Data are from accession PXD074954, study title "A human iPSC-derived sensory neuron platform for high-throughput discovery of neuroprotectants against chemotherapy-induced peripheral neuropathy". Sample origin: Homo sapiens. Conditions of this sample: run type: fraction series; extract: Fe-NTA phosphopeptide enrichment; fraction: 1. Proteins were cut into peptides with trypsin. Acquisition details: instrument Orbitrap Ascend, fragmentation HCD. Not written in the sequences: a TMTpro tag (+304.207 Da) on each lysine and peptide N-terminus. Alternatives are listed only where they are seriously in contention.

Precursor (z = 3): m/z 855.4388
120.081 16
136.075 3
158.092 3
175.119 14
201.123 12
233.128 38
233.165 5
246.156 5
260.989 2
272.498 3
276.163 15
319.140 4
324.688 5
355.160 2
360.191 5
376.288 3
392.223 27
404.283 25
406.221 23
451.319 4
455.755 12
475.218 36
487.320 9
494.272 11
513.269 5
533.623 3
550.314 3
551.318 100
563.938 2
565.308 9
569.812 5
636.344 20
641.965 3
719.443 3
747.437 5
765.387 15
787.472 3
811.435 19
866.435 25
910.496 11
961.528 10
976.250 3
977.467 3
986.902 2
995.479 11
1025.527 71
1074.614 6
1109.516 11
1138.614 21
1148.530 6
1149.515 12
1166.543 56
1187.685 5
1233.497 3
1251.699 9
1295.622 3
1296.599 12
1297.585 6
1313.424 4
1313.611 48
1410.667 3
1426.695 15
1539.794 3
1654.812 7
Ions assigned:
175.119 → y1 +R
246.156 → y2 +A
494.272 → y4 +TF
565.308 → y5 +A
636.344 → y6 +A
765.387 → y7 +E
866.435 → y8 +T
995.479 → y9 +E
1109.516 → y10 +N
1166.543 → y11 +G
1313.611 → y12 +F
1426.695 → y13 +L
1539.794 → y14 +I
1654.812 → y15 +D
404.283 → b1 +V
551.318 → b2 +M(ox)
811.435 → b4 +PY
910.496 → b5 +V
1025.527 → b6 +D
1138.614 → b7 +I
1251.699 → b8 +L
158.092 → y1-17
977.467 → y9-18
1148.530 → y11-18
1149.515 → y11-17
487.320 → b2-64
747.437 → b4-64
961.528 → b6-64
1074.614 → b7-64
376.288 → a1
319.140 → internal-FGN
360.191 → internal-PYV
475.218 → internal-PYVD
120.081 → imm. F
136.075 → imm. Y
Match: VM(ox)PYVDILFGNETEAATFAR, high, 99%
Elemental formula: C110[13C]7H179N25[15N]2O35S; Calculated monoisotopic mass: 2563.2953 Da; Matched intensity: 74%; Cleavages seen: 17 of 19; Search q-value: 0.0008; From protein: Adenosine kinase (ADK, P55263); Taxon: Homo sapiens; Precursor neutral mass: 2563.295 Da